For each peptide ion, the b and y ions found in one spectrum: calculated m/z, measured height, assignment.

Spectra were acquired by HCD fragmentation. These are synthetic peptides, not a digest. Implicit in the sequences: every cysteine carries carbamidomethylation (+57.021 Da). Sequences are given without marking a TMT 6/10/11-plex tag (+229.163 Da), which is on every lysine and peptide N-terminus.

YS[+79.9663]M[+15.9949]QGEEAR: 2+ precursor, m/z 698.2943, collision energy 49
175.119,"79" y1+
246.156,"100" y2+
375.199,"22" y3+
393.234,"33" b1+
504.241,"4" y4+
561.263,"13" y5+
689.321,"10" y6+

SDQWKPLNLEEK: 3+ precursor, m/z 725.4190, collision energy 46
317.202,"16" b1+
376.276,"34" y1+
432.229,"100" b2+
505.318,"24" y2+
552.316,"18" b5++
560.288,"58" b3+
600.843,"3" b6++
634.361,"18" y3+
657.385,"4" b7++
714.406,"8" b8++
746.367,"21" b4+
861.488,"9" y5+
974.572,"4" y6+
1071.625,"18" y7+
1103.625,"2" b5+

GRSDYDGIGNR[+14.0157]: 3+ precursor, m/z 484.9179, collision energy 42
189.135,"61" y1+
222.150,"16" b2++
237.145,"2" y4++
265.666,"5" b3++
287.192,"50" b1+
303.178,"5" y2+
323.180,"100" b4++
360.199,"46" y3+
404.711,"5" b5++
462.225,"48" b6++
473.283,"10" y4+
490.735,"28" b7++
530.305,"75" y5+
547.277,"5" b8++
575.788,"7" b9++
632.810,"5" b10++
645.331,"25" y6+
808.395,"15" y7+
923.422,"6" y8+
980.464,"6" b7+
1010.454,"3" y9+

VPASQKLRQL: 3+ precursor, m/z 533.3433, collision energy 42
132.102,"3" y1+
260.160,"3" y2+
329.239,"100" b1+
416.262,"6" y3+
426.291,"2" b2+
443.805,"1" y5++
497.328,"18" b3+
507.835,"2" y6++
529.346,"6" y4+
535.342,"28" b6++
551.351,"4" y7++
584.361,"8" b4+
586.869,"5" y8++
591.884,"11" b7++
635.396,"93" y9++
712.419,"5" b5+
886.604,"1" y5+
1101.694,"3" y7+
1172.731,"3" y8+
1269.784,"6" y9+

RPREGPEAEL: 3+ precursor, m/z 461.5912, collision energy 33
132.102,"36" y1+
193.639,"2" b1++
261.145,"2" y2+
320.216,"8" b3++
384.738,"4" b4++
386.271,"3" b1+
413.248,"3" b5++
526.296,"84" b7++
561.815,"49" b8++
626.336,"100" b9++

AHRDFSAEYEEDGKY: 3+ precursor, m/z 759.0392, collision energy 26
182.081,"3" y1+
297.687,"6" b3++
301.207,"4" b1+
355.201,"44" b4++
356.197,"3" y4++
472.251,"7" b6++
507.770,"5" b7++
539.339,"5" y2+
572.291,"51" b8++
596.361,"62" y3+
653.823,"18" b9++
710.328,"4" y10++
711.387,"27" y4+
718.344,"57" b10++
782.865,"32" b11++
783.862,"5" y11++
840.379,"100" b12++
969.473,"13" y6+
1132.536,"8" y7+

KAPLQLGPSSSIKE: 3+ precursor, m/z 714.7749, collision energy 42
148.060,"4" y1+
294.218,"37" b1++
329.736,"85" b2++
378.263,"33" b3++
434.805,"83" b4++
488.779,"2" y7++
498.834,"100" b5++
505.318,"55" y2+
555.376,"12" b6++
583.887,"14" b7++
587.428,"44" b1+
618.402,"15" y3+
658.465,"27" b2+
675.929,"2" b9++
705.434,"18" y4+
719.445,"1" b10++
755.518,"3" b3+
792.466,"17" y5+
868.602,"12" b4+
879.498,"14" y6+
976.551,"13" y7+
996.661,"14" b5+
1033.573,"17" y8+
1109.745,"3" b6+
1146.657,"5" y9+
1166.766,"3" b7+